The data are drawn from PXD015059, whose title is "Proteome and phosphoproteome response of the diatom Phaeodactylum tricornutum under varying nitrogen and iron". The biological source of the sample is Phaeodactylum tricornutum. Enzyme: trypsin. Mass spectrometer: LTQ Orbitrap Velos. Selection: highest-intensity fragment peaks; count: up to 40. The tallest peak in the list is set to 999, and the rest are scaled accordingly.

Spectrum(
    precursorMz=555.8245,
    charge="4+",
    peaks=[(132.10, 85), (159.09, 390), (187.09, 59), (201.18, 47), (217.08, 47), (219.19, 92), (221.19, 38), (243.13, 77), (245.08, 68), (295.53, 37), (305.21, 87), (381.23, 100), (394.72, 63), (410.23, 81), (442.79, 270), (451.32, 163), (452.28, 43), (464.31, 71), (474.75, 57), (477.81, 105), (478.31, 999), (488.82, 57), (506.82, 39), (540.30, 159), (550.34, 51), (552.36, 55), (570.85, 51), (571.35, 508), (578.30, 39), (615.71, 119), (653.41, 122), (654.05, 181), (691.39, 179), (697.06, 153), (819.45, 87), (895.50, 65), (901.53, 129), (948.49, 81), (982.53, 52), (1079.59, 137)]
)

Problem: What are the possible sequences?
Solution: [+304.2054]-FK[+304.2054]AWPSSK[+304.2054]DEL (99%)

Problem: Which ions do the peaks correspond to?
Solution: 132.10 = y1; 159.09 = imm(W); 217.08 = internal-DE-CO; 243.13 = y2-H2O; 245.08 = internal-DE; 305.21 = cleaved tag; 442.79 = b2++; 452.28 = b1; 478.31 = b3++; 540.30 = y7++; 571.35 = b4++; 615.71 = b8+++; 654.05 = b9+++; 697.06 = b10+++; 819.45 = internal-PSSK[+304.2054]D; 895.50 = y5; 948.49 = internal-PSSK[+304.2054]DE; 982.53 = y6; 1079.59 = y7

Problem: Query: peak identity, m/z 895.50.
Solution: The signal at m/z 895.50 corresponds to y5, namely the last 5 residues (SKDEL), charge 1+.

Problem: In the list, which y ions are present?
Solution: y1, y5, y6 and y7.

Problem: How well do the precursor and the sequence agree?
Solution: The calculated value is m/z 555.8252, and the resulting error is -1.3 ppm.